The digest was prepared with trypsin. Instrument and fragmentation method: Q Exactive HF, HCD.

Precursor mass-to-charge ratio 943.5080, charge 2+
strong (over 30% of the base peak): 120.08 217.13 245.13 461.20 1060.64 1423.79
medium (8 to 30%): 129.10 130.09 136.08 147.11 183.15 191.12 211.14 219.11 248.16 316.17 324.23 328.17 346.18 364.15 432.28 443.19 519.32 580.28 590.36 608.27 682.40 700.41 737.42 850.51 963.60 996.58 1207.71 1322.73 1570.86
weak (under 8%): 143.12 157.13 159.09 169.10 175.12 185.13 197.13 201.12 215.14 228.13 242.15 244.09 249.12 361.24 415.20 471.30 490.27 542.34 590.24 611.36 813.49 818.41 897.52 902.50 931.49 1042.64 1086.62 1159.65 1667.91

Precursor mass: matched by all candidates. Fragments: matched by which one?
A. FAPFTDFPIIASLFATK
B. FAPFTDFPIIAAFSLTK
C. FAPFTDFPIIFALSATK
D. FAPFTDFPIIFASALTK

FAPFTDFPIIFASALTK, labeled D. Totals of matched b and y ions: 13 for A, 14 for B, 15 for C and 17 for D.

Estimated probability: 0.99
Fragment assignments:
m/z 120.08: immonium F
m/z 129.10: y1-18
m/z 130.09: y1-17
m/z 147.11: y1
m/z 157.13: internal-AL-28
m/z 169.10: internal-AP
m/z 183.15: internal-PI-28
m/z 185.13: internal-AL
m/z 191.12: a2
m/z 197.13: internal-LT-18
m/z 211.14: internal-PI
m/z 215.14: internal-LT
m/z 217.13: internal-PF-28
m/z 219.11: b2
m/z 245.13: internal-PF
m/z 248.16: y2
m/z 249.12: internal-FT
m/z 316.17: b3
m/z 324.23: internal-PII
m/z 328.17: internal-PFT-18
m/z 346.18: internal-PFT
m/z 361.24: y3
m/z 364.15: internal-FTD
m/z 432.28: y4
m/z 461.20: internal-PFTD
m/z 519.32: y5
m/z 590.36: y6
m/z 608.27: internal-PFTDF
m/z 737.42: y7
m/z 850.51: y8
m/z 963.60: y9
m/z 1042.64: y10-18
m/z 1060.64: y10
m/z 1207.71: y11
m/z 1322.73: y12
m/z 1423.79: y13
m/z 1570.86: y14
m/z 1667.91: y15